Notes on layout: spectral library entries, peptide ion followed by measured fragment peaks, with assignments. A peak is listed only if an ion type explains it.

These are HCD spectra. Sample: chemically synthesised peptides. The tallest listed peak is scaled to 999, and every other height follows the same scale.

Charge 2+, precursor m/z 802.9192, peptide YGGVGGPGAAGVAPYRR
1430.722,170 [b16] 1228.660,127 [y13] 1211.625,504 [y13-17] 1154.617,163 [y12-17] 1114.620,118 [y11]
1097.587,334 [y11-17] 1000.540,130 [y10-17] 943.511,156 [y9-17] 889.508,100 [y8] 872.468,399 [y8-17]
818.466,99 [y7] 794.409,380 [precursor-17^2] 793.918,394 [precursor-18^2] 721.382,296 [y16^2] 692.882,226 [y15^2]
664.366,100 [y14^2] 662.376,149 [y5] 645.354,316 [y5-17] 614.831,362 [y13^2] 591.336,126 [y4]
586.327,302 [y12^2] 574.313,376 [y4-17] 557.810,408 [y11^2] 549.297,166 [y11-17^2] 354.176,91 [internal PGAAG]
278.113,691 [b3] 271.139,110 [internal GGVG] 226.118,99 [internal PGA] 221.092,226 [b2] 175.119,999 [y1]
136.076,293 [immonium Y] 112.087,109 [immonium R-17]
Est. probability: 99%